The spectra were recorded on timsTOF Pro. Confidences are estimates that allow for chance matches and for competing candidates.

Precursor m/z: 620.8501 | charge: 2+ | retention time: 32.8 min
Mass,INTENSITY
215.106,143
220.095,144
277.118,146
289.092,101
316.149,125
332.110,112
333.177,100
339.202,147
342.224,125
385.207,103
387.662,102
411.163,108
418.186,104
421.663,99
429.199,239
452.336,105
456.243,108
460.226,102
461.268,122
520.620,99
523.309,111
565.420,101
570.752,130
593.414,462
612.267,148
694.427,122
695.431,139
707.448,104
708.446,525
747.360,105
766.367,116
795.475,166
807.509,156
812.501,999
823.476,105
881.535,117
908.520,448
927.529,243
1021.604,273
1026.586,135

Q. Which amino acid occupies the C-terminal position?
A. Serine, i.e. S.

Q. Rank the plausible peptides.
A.
  VDVDPRLILNS 0.99

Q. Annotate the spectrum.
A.
y7 812.501
internal PRLIL 593.414
b8 908.520
b9 1021.604
y8 927.529
b4 429.199
y7-NH3 795.475
y2 220.095
b2 215.106
y9 1026.586
y3-NH3 316.149
y3 333.177

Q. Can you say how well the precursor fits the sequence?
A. theoretical_mz=620.8484; error=+2.7 ppm.

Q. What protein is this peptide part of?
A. Uncharacterized protein LOC101495759 (LOC101495759, A0A1S2XUE3, Cicer arietinum), residues 136 to 146.

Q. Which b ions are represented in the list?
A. b2, b4, b8 and b9.

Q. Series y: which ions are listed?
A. y2, y3, y7, y8 and y9.